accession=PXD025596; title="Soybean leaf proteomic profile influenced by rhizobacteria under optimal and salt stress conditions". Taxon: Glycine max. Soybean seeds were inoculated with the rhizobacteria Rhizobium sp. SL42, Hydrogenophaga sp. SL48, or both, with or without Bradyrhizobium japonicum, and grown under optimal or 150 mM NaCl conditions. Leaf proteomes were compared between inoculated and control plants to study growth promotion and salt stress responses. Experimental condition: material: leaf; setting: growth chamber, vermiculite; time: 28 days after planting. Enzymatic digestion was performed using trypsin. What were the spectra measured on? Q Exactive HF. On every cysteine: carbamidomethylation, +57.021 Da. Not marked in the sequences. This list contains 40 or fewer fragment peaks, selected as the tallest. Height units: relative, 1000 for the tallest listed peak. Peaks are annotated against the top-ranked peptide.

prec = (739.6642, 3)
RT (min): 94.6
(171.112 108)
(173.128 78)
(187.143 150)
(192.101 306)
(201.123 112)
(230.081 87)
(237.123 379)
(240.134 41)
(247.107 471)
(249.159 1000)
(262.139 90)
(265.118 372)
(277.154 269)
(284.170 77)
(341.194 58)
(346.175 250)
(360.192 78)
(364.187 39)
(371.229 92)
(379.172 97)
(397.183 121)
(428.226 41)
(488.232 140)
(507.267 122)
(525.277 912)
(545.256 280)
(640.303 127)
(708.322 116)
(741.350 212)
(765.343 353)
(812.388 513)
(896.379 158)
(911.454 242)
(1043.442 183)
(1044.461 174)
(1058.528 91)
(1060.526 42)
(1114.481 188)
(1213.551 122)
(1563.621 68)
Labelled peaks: 284.170 is y2 | 341.194 is y3 | 428.226 is y4 | 525.277 is y5 | 640.303 is y6 | 741.350 is y7 | 812.388 is y8 | 911.454 is y9 | 1058.528 is y10 | 1563.621 is y14 | 277.154 is b2 | 507.267 is y5-H2O | 249.159 is a2 | 171.112 is internal VA | 379.172 is internal PSGH
First choice: YIYTIDDDCFVATDPSGHK
Confidence: high
Mods: only the fixed ones | Calculated mass: 2215.9732 Da | Mass error: -1.1 ppm | Share of listed intensity explained: 47% | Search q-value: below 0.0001 | Stretches of unproven order: Y1-I2, Y3-I5, D6-C9, H18-K19
Likely also present: YTVAFMGYGPEDK, charge 2, m/z 739.34; its peaks: 262.139 is y2 | 265.118 is b2 | 364.187 is b3 | 488.232 is y4 | 545.256 is y5 | 708.322 is y6 | 765.343 is y7 | 896.379 is y8 | 1043.442 is y9 | 1114.481 is y10 | 1213.551 is y11